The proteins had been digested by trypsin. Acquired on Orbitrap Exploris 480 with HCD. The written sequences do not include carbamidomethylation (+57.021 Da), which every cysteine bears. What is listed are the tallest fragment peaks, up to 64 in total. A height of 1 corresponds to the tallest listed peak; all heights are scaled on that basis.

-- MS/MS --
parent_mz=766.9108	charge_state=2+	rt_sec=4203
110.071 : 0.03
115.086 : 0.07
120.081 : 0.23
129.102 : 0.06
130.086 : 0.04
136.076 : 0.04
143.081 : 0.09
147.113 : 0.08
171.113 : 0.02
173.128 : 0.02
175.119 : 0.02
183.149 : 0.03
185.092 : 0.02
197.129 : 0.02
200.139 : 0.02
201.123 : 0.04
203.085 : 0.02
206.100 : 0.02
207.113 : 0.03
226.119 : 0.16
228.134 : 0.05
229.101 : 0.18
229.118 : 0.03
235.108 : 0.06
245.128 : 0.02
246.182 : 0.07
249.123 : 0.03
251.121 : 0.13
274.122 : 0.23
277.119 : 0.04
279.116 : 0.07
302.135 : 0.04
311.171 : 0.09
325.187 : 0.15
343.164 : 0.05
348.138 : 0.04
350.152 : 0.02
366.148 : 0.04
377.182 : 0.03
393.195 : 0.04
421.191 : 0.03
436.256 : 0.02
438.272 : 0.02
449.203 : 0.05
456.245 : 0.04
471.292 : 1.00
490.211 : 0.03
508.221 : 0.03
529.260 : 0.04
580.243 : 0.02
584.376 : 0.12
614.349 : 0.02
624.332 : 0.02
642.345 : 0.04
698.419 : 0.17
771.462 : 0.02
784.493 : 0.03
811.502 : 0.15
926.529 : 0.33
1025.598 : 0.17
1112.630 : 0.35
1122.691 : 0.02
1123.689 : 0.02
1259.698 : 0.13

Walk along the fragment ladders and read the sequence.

The neutral mass of the precursor (m/z 766.9108, 2+) is 1531.807 Da.

y series, read from the C-terminus, beginning at water plus a proton (19.018):
y1 147.113: +128.095 = K
y2 246.182: +99.069 = V
y4 471.292: +225.110 = tentatively P + Q, order unknown
y5 584.376: +113.084 = L/I
y6 698.419: +114.043 = N
y7 811.502: +113.083 = L/I
y8 926.529: +115.027 = D
y9 1025.598: +99.069 = V
y10 1112.630: +87.032 = S
y11 1259.698: +147.068 = F
Step from the last y ion to MH+: 273.12 = tentatively C(+57.02) + L/I, or S + W, order unknown

We read the b series from the N-terminus, starting from a proton (1.007):
b2 143.081: +142.074 = maybe A + A
b3 274.122: +131.041 = M
b4 421.191: +147.069 = F
b5 508.221: +87.030 = S

That gives {142.074}MFSVDLNL{225.110}VK; these steps do not settle the rest. Any L could be I.

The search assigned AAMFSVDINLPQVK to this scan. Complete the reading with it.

142.074 Da is AA, whose residues add up to 142.074.
225.110 Da is PQ, whose residues add up to 225.111.
Its calculated mass is 1531.807 Da, and the precursor gives 1531.807.

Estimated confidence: 99%
Peaks accounted for:
mz,ion
147.113,y1
246.182,y2
471.292,y4
584.376,y5
698.419,y6
811.502,y7
926.529,y8
1025.598,y9
1112.630,y10
1259.698,y11
143.081,b2
274.122,b3
421.191,b4
508.221,b5
129.102,y1-H2O
130.086,y1-NH3
490.211,b5-H2O
115.086,a2
393.195,a4
200.139,internal IN-CO
201.123,internal DI-CO
203.085,internal AM
207.113,internal FS-CO
226.119,internal PQ
228.134,internal IN
229.118,internal DI
235.108,internal FS
251.121,internal MF-CO
279.116,internal MF
302.135,internal SVD
325.187,internal NLP
348.138,internal MFS-H2O
350.152,internal AMF
366.148,internal MFS
438.272,internal INLP
449.203,internal FSVD
456.245,internal DINL
120.081,immonium F